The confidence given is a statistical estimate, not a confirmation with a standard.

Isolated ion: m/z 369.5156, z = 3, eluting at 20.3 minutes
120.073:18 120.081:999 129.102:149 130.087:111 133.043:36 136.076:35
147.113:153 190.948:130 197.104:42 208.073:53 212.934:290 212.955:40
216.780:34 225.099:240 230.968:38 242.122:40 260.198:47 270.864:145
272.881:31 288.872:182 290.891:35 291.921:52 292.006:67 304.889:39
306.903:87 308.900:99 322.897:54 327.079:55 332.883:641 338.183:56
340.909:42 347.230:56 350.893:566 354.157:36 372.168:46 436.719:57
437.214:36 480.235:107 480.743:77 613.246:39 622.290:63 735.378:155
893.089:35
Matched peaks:
m/z 147.113: y1
m/z 260.198: y2
m/z 347.230: y3
m/z 622.290: y5
m/z 735.378: y6
m/z 436.719: y7 2+
m/z 480.235: y8 2+
m/z 372.168: b3
m/z 129.102: y1-H2O
m/z 130.087: y1-NH3
m/z 354.157: b3-H2O
m/z 338.183: internal SHL
m/z 120.081: immonium F
m/z 133.043: immonium C(cam)
ID: FSHLC[Carbamidomethyl]DSLK
Posterior probability: 0.99
Alternatives: none found
Modified residues: carbamidomethylation on C5
Calculated monoisotopic mass: 1105.5226 Da
Share of listed intensity explained: 39%
Bond coverage: 7 of 8
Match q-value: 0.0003
Neutral mass: 1105.525 Da
Residues whose order the peaks leave open: C5-D6

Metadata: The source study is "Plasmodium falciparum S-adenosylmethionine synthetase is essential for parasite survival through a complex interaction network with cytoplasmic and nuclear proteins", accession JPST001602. Sample details: organism: Plasmodium falciparum; strain: NF54; extract: streptavidin pull-down of biotinylated proteins; method: nanoLC-MS/MS Orbitrap Exploris 480 DDA positive mode. Enzyme used for proteolysis: trypsin. Fragmentation = HCD.